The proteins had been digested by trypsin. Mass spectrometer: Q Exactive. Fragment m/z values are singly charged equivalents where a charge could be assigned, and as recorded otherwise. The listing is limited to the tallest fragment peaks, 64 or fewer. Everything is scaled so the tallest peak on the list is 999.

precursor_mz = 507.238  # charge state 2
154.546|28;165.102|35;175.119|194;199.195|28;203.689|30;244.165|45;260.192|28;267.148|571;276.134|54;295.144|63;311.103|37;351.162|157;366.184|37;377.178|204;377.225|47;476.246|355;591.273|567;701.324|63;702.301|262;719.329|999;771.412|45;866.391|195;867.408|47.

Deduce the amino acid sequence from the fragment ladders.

The precursor at m/z 507.238, charge 2+, has a neutral mass of 1012.461 Da.

y ions read from the C-terminal end; the starting point is water plus a proton (19.018):
y1 175.119: +156.101 = R
y3 377.178: +202.059 = a gap that could be A + M, or C + V, or D + S
y4 476.246: +99.068 = V
y5 591.273: +115.027 = D
y6 719.329: +128.056 = Q
Step from the final y ion to the whole peptide (MH+): 294.14 = a mass that would fit F + F

These singly charged ions give only part of the sequence: [294.14 Da]QDV[202.059 Da]R.

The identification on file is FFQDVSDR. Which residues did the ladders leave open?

Gap 294.14 -> FF (294.137)
Gap 202.059 -> SD (202.059)
Whole peptide: calculated 1012.461 Da, measured 1012.461.

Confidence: near certain
Peak labels: {"y6": 719.329, "a2": 267.148, "y5": 591.273, "y4": 476.246, "y6-NH3": 702.301, "y3": 377.178, "y1": 175.119, "y6-H2O²⁺": 351.162, "y6-H2O": 701.324, "b2": 295.144, "int(FQ)": 276.134}